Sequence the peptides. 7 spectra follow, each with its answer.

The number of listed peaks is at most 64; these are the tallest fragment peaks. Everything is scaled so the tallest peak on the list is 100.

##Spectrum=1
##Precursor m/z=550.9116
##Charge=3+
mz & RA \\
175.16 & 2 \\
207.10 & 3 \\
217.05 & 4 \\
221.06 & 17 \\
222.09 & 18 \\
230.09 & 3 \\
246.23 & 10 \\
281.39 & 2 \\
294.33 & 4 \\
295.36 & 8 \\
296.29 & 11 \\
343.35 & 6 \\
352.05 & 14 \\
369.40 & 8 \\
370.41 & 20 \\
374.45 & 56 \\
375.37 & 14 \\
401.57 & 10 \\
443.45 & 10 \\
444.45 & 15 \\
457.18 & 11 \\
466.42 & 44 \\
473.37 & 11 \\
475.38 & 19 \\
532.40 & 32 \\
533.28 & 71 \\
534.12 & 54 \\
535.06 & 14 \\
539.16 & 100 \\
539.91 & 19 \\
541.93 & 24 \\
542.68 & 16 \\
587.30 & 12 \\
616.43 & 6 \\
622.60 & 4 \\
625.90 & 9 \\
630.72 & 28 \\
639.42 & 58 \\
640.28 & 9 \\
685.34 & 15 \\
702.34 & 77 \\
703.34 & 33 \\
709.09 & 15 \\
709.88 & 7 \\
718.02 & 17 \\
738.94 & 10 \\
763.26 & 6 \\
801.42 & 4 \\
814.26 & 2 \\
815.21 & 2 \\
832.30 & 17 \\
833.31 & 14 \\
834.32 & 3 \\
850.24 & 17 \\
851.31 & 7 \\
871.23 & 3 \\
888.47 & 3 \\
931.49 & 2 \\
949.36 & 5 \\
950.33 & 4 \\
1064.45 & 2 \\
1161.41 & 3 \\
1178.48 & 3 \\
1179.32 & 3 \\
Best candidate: TDSTEDNSVDNVQAR
Assignment confidence: 0.99
Modified residues: none
Chemical formula: C63H103N21O31
Error: +0.1 ppm
Bonds covered: 9 of 14
Observed mass: 1649.713 Da
Annotated peaks: 175.16 = y1 | 217.05 = b2 | 246.23 = y2 | 294.33 = y5++ | 374.45 = y3 | 375.37 = y3 isotope | 401.57 = y7++ | 466.42 = b9-H2O++ | 473.37 = y4 | 475.38 = b9++ | 532.40 = b10++ | 587.30 = y5 | 639.42 = b12++ | 685.34 = y6-NH3 | 702.34 = y6 | 718.02 = y13++ | 738.94 = b14++ | 763.26 = b7 | 801.42 = y7 | 832.30 = b8-H2O | 850.24 = b8 | 851.31 = b8 isotope | 888.47 = y8 | 949.36 = b9 | 1064.45 = b10 | 1161.41 = b11-NH3 | 1178.48 = b11

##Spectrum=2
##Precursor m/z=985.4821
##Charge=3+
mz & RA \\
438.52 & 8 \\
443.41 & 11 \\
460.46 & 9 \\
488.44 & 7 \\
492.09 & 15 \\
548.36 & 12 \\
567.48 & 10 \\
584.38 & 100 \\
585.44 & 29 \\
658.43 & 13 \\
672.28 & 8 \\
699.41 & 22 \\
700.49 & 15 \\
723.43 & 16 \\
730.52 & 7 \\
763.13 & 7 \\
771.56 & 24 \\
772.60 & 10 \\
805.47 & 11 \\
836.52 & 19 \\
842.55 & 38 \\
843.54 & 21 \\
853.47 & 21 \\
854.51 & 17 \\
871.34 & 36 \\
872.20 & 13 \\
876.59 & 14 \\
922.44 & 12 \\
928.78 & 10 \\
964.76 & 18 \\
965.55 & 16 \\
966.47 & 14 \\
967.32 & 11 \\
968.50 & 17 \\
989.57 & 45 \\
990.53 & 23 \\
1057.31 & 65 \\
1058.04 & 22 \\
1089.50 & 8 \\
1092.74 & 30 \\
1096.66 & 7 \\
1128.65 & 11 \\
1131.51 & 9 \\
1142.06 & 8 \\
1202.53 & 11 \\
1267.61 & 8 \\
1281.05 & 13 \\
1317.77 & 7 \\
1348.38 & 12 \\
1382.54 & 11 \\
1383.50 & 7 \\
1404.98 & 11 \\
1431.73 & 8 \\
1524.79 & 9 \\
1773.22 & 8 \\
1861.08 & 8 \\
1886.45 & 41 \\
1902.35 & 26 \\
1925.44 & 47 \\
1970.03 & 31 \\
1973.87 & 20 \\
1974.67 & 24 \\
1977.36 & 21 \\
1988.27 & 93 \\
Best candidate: AIPLGGYVAFPDDDPDSEIPADDPNLLK
Assignment confidence: 0.90
Modified residues: none
Chemical formula: C133H200N30O46
Error: +0.4 ppm
Bonds covered: 12 of 27
Observed mass: 2953.424 Da
Annotated peaks: 443.41 = y8++ | 548.36 = y10++ | 584.38 = y5 | 585.44 = y5 isotope | 672.28 = b7 | 699.41 = y6 | 771.56 = b8 | 772.60 = b8 isotope | 842.55 = b9 | 843.54 = b9 isotope | 989.57 = b10 | 990.53 = b10 isotope | 1057.31 = y19++ | 1092.74 = y20++ | 1128.65 = b22++ | 1142.06 = y21++ | 1281.05 = y24++ | 1348.38 = b26++ | 1404.98 = b27++ | 1431.73 = b14

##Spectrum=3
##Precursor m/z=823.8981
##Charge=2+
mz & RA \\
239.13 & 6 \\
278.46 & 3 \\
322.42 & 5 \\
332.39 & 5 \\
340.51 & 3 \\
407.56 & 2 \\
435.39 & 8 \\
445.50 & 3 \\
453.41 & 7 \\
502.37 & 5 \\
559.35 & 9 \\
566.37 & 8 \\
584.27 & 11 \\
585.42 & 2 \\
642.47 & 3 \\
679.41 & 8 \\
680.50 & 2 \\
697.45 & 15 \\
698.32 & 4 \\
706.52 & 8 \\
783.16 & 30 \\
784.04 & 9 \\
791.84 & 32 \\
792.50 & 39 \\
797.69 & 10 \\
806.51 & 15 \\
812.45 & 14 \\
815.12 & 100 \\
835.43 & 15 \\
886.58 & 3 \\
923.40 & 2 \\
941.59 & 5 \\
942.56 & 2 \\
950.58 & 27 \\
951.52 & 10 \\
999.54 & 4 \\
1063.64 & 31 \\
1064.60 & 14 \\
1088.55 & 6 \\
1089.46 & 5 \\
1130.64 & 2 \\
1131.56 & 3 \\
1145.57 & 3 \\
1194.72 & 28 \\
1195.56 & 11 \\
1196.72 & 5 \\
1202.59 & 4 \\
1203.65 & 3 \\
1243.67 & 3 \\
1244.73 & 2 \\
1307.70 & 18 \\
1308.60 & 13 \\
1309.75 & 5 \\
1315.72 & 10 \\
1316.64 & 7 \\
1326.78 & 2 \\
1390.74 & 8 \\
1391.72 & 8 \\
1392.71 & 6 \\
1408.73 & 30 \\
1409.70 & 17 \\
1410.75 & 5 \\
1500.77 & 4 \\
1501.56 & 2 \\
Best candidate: THTLMLDEM(ox)GGIGQK
Assignment confidence: 0.99
Modified residues: oxidation on M9
Chemical formula: C68H115N19O24S2
Error: +0.8 ppm
Bonds covered: 12 of 14
Observed mass: 1645.782 Da
Annotated peaks: 239.13 = b2 | 332.39 = y3 | 435.39 = b4-H2O | 445.50 = y4 | 453.41 = b4 | 502.37 = y5 | 559.35 = y6 | 566.37 = b5-H2O | 584.27 = b5 | 585.42 = b5 isotope | 679.41 = b6-H2O | 680.50 = b6-H2O isotope | 697.45 = b6 | 698.32 = b6 isotope | 706.52 = y7 | 812.45 = b7 | 815.12 = precursor-H2O++ | 835.43 = y8 | 941.59 = b8 | 942.56 = b8 isotope | 950.58 = y9 | 951.52 = y9 isotope | 1063.64 = y10 | 1064.60 = y10 isotope | 1088.55 = b9 | 1089.46 = b9 isotope | 1145.57 = b10 | 1194.72 = y11 | 1195.56 = y11 isotope | 1202.59 = b11 | 1203.65 = b11 isotope | 1307.70 = y12 | 1308.60 = y12 isotope | 1315.72 = b12 | 1316.64 = b12 isotope | 1390.74 = y13-H2O | 1408.73 = y13 | 1409.70 = y13 isotope | 1500.77 = b14

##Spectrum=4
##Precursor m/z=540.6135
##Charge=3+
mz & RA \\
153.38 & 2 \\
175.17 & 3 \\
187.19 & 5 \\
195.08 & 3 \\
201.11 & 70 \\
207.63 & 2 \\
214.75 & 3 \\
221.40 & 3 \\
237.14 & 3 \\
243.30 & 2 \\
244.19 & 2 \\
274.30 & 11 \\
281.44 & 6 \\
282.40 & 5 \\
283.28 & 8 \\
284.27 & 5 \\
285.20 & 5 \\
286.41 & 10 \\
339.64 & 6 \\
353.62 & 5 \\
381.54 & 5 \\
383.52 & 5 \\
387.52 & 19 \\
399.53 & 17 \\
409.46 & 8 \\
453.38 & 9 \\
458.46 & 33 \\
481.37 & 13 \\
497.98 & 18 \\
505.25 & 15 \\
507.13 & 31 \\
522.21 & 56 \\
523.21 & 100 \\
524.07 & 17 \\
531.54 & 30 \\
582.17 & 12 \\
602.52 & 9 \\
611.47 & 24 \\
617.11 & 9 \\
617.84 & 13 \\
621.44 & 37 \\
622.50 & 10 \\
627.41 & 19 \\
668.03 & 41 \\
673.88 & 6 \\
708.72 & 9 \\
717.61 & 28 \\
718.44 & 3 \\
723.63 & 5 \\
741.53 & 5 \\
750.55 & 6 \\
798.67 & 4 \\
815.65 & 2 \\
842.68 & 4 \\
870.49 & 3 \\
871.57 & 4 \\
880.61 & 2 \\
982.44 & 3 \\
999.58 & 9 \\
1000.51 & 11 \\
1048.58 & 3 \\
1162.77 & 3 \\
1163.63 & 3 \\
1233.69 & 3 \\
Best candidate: GEVLDLNEEYALVR
Assignment confidence: 0.99
Modified residues: none
Chemical formula: C71H114N18O25
Error: -1.0 ppm
Bonds covered: 11 of 13
Observed mass: 1618.819 Da
Annotated peaks: 175.17 = y1 | 187.19 = b2 | 274.30 = y2 | 286.41 = b3 | 387.52 = y3 | 458.46 = y4 | 582.17 = b10++ | 602.52 = y10-H2O++ | 611.47 = y10++ | 621.44 = y5 | 622.50 = y5 isotope | 627.41 = b6 | 668.03 = y11++ | 673.88 = b12++ | 708.72 = y12-H2O++ | 717.61 = y12++ | 741.53 = b7 | 750.55 = y6 | 870.49 = b8 | 999.58 = b9 | 1162.77 = b10 | 1163.63 = b10 isotope | 1233.69 = b11

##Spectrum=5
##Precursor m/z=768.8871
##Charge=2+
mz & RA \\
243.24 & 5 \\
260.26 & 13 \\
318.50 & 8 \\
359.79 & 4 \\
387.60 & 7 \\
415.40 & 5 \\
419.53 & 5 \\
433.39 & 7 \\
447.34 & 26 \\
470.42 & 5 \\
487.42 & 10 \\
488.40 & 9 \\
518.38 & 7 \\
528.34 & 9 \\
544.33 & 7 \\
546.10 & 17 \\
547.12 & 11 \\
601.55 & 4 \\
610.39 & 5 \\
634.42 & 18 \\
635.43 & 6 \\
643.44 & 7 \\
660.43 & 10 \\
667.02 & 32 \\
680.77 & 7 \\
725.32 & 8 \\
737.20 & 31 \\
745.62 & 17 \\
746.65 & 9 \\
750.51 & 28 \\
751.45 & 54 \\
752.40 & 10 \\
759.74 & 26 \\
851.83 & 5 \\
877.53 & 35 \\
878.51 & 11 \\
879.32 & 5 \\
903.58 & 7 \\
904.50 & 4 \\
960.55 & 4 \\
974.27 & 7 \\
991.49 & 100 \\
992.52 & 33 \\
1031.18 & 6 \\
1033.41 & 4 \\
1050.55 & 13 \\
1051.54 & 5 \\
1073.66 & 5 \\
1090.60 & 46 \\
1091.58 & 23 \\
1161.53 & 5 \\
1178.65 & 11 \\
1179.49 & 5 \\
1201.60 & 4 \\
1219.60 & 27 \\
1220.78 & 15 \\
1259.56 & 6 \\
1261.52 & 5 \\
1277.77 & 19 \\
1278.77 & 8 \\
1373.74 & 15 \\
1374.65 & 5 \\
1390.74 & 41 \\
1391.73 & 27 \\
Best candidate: GFIEVNDQM(ox)QVIK
Assignment confidence: 0.99
Modified residues: oxidation on M9
Chemical formula: C67H109N17O22S
Error: -3.7 ppm
Bonds covered: 10 of 12
Observed mass: 1535.760 Da
Annotated peaks: 243.24 = y2-NH3 | 260.26 = y2 | 447.34 = b4 | 470.42 = y4-NH3 | 487.42 = y4 | 518.38 = a5 | 528.34 = b5-H2O | 546.10 = y9++ | 610.39 = y10++ | 634.42 = y5 | 635.43 = y5 isotope | 643.44 = b6-NH3 | 660.43 = b6 | 667.02 = y11++ | 759.74 = precursor-H2O++ | 877.53 = y7 | 878.51 = y7 isotope | 903.58 = b8 | 904.50 = b8 isotope | 991.49 = y8 | 992.52 = y8 isotope | 1033.41 = b9-NH3 | 1050.55 = b9 | 1051.54 = b9 isotope | 1073.66 = y9-NH3 | 1090.60 = y9 | 1091.58 = y9 isotope | 1161.53 = b10-NH3 | 1178.65 = b10 | 1179.49 = b10 isotope | 1201.60 = y10-H2O | 1219.60 = y10 | 1220.78 = y10 isotope | 1259.56 = b11-H2O | 1277.77 = b11 | 1278.77 = b11 isotope | 1373.74 = b12-NH3 | 1374.65 = b12-NH3 isotope | 1390.74 = b12 | 1391.73 = b12 isotope

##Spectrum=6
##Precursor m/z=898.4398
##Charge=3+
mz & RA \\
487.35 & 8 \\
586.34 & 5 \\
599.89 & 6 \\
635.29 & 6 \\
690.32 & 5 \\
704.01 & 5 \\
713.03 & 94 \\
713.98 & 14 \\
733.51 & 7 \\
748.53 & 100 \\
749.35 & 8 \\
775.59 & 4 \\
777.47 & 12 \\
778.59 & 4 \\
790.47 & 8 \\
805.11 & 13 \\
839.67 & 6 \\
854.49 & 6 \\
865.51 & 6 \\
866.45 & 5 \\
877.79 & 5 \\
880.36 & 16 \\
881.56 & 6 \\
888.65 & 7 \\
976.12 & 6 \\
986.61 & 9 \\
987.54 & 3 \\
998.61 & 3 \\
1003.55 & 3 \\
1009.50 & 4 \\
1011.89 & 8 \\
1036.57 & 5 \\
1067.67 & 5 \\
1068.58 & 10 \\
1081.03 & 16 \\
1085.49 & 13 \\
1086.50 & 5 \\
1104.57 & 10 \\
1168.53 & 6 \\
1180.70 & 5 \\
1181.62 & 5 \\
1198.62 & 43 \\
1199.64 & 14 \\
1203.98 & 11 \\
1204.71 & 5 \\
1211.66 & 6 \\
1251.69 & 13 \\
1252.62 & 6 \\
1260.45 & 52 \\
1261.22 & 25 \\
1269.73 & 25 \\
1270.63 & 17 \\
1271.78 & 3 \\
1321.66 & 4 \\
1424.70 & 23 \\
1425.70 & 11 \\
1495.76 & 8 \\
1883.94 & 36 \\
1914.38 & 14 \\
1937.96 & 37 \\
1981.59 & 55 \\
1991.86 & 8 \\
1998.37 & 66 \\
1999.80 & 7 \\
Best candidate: TAVSQANAGADVIAPSGM(ox)MDGFVQAIR
Assignment confidence: 0.90
Other candidates: TAVSQANAGADVIAPSGMM(ox)DGFVQAIR [0.10]
Modified residues: oxidation on M18
Chemical formula: C113H185N33O39S2
Error: +1.0 ppm
Bonds covered: 13 of 26
Observed mass: 2692.298 Da
Annotated peaks (best match): 487.35 = y4 or b5 | 586.34 = y5 | 599.89 = b13++ | 635.29 = b14++ | 704.01 = y13-H2O++ | 713.03 = y13++ | 733.51 = y6 | 748.53 = y14++ | 790.47 = y7 | 805.11 = y15++ | 976.12 = y19++ | 986.61 = b11 | 987.54 = b11 isotope | 1011.89 = y20++ | 1036.57 = y9 | 1067.67 = b12-H2O | 1068.58 = y21++ or b12-NH3 | 1085.49 = b12 | 1086.50 = b12 isotope | 1180.70 = b13-H2O | 1181.62 = b13-NH3 | 1198.62 = b13 | 1199.64 = b13 isotope | 1203.98 = b25++ | 1211.66 = y24++ | 1260.45 = b26++ | 1269.73 = b14 | 1270.63 = b14 isotope | 1424.70 = y13 | 1425.70 = y13 isotope | 1495.76 = y14

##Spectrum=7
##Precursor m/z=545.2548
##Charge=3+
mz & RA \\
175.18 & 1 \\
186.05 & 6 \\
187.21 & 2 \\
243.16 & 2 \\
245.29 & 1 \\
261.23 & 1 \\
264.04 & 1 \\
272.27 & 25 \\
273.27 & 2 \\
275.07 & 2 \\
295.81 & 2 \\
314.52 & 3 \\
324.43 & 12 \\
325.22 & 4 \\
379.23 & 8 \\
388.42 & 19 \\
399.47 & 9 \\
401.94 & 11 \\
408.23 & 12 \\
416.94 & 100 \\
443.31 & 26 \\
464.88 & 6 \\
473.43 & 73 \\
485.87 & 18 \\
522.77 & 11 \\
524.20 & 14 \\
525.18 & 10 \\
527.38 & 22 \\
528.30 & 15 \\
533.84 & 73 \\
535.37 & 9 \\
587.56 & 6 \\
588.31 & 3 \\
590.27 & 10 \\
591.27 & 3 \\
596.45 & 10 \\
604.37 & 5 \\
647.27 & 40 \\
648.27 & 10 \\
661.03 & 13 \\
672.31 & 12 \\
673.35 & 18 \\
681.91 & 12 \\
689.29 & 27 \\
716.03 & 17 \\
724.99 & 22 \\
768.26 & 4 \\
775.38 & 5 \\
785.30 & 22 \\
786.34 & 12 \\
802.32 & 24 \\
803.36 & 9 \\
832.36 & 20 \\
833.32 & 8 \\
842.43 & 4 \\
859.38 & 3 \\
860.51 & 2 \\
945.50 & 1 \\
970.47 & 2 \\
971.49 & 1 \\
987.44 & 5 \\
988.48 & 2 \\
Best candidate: GQQNNFLGQGM(ox)GNPR
Assignment confidence: 0.99
Modified residues: oxidation on M11
Chemical formula: C66H104N24O23S
Error: -0.1 ppm
Bonds covered: 9 of 14
Observed mass: 1632.743 Da
Annotated peaks: 186.05 = b2 | 272.27 = y2 | 324.43 = y6++ | 379.23 = y7-H2O++ | 388.42 = y7++ | 401.94 = b7++ | 416.94 = y8++ | 443.31 = y4 | 473.43 = y9++ | 522.77 = b10++ | 524.20 = b5-H2O | 590.27 = y5 | 591.27 = y5 isotope | 596.45 = b11++ | 647.27 = y6 | 648.27 = y6 isotope | 661.03 = y12++ | 672.31 = b6-NH3 | 681.91 = b13++ | 689.29 = b6 | 724.99 = y13++ | 775.38 = y7 | 802.32 = b7 | 803.36 = b7 isotope | 832.36 = y8 | 833.32 = y8 isotope | 842.43 = b8-NH3 | 859.38 = b8 | 860.51 = b8 isotope | 945.50 = y9 | 970.47 = b9-NH3 | 971.49 = b9-NH3 isotope | 987.44 = b9 | 988.48 = b9 isotope

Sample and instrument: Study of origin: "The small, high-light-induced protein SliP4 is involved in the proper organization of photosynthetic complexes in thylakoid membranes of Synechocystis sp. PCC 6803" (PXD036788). Organism of origin: Synechocystis sp. PCC 6803. The study characterises SliP4, a 37-amino-acid high-light-induced protein of Synechocystis sp. PCC 6803, and its association with photosystem I, photosystem II and NDH1 complexes. FLAG-tagged SliP4 and associated proteins were purified from wild-type, PSI-less and PSII-less backgrounds, separated by native and SDS gels, and gel bands or spots were identified by mass spectrometry. Proteolysis: trypsin. Source instrument: LTQ Orbitrap Velos. Low-resolution MS/MS; allow 0.5 m/z on fragment masses.